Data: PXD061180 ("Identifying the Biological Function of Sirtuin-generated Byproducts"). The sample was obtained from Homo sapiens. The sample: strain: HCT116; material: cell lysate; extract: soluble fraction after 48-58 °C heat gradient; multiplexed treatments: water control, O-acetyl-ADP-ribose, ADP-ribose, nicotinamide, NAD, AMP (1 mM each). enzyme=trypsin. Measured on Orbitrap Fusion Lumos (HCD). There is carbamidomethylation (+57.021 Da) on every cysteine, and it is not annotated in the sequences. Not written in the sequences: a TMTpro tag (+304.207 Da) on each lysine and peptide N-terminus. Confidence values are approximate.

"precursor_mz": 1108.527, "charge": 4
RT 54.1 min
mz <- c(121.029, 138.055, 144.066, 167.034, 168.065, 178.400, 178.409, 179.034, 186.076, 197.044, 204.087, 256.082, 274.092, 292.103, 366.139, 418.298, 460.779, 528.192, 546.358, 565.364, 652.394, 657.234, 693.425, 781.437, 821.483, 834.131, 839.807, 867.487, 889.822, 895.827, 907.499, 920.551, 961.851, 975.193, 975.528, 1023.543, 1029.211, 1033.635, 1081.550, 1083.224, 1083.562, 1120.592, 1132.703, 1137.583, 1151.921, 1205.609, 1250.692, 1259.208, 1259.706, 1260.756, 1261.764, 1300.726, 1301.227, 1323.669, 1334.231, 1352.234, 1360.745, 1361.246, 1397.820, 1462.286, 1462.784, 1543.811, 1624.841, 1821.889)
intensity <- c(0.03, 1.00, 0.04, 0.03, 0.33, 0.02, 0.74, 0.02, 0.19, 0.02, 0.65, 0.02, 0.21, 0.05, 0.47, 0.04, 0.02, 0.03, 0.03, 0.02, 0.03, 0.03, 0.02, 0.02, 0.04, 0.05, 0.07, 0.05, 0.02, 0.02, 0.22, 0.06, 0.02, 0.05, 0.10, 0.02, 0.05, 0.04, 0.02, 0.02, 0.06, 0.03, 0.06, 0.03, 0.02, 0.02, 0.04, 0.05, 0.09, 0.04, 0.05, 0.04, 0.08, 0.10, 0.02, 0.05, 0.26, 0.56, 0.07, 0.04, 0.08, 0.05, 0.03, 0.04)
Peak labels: oxonium HexNAc fragment 138.055, oxonium HexNAc fragment 144.066, oxonium HexNAc-2H2O 168.065, oxonium HexNAc-H2O 186.076, oxonium HexNAc 204.087, oxonium NeuAc-H2O 274.092, oxonium NeuAc 292.103, oxonium HexHexNAc 366.139, b1 418.298, oxonium Hex2HexNAc 528.192, b2 546.358, y2 565.364, y3 652.394, oxonium HexHexNAcNeuAc 657.234, b3 693.425, y4 781.437, b4 821.483, Y0+++ 839.807, Y1+++ 907.499, b5 920.551, Y2+++ 975.193, Y2+++ 13C 975.528, y6 1023.543, Y3+++ 1029.211, b6 1033.635, Y4+++ 1083.224, Y4+++ 13C 1083.562, y7 1120.592, b7 1132.703, Y0++ 1259.208, Y0++ 13C 1259.706, b8 1260.756, b8 13C 1261.764, Y1++ 1360.745, Y1++ 13C 1361.246, b9 1397.820, Y2++ 1462.286, Y2++ 13C 1462.784
Sequences that fit:
1. LQFQVLVQHPQN(HexNAc4Hex5NeuAc1)ESNK, probability 0.90
Modifications: an N-glycan of composition HexNAc4Hex5NeuAc1 on N12 | Explained intensity: 76% | Source protein: CUB domain-containing protein 1 (CDCP1, Q9H5V8) | Location: 328-343 | Stretches of unproven order: Q11-N12, N15-K16